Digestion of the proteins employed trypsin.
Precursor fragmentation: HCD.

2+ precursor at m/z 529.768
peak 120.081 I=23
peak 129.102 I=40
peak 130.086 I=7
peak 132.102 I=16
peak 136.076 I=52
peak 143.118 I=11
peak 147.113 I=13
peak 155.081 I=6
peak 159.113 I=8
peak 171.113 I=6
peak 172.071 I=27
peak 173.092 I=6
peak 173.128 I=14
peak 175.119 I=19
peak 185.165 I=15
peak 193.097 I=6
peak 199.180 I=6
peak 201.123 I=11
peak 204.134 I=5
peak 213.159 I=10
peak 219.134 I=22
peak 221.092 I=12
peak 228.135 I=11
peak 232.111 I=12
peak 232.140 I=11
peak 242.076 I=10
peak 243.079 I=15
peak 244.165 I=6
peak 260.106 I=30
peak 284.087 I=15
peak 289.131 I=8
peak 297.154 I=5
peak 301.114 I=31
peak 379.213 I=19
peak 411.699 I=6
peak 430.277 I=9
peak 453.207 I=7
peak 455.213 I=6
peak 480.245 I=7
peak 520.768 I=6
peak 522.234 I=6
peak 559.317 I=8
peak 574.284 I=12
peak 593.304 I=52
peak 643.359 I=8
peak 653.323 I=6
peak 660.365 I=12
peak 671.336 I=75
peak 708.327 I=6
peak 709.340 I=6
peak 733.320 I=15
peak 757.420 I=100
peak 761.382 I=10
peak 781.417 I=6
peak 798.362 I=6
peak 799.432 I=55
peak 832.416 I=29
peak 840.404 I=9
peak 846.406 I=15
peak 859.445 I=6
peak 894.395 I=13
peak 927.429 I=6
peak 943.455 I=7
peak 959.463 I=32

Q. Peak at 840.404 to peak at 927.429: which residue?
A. Difference 87.025, in line with serine (S) (residue mass 87.032).

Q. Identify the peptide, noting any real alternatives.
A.
1) VC(cam)KPPGGGSSL (very high)

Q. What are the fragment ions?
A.
132.102 → y1
172.071 → internal GGG
201.123 → y2-H2O
219.134 → y2
232.111 → a2
260.106 → b2
411.699 → b9-H2O^2
453.207 → internal PPGGGS
455.213 → b10-H2O^2
520.768 → prec-H2O^2
574.284 → y7
653.323 → y8-H2O
671.336 → y8
781.417 → y9-H2O
799.432 → y9
840.404 → b9
927.429 → b10
959.463 → y10

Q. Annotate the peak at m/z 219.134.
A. m/z 219.134 corresponds to y2, i.e. the last 2 residues (SL), charge 1+.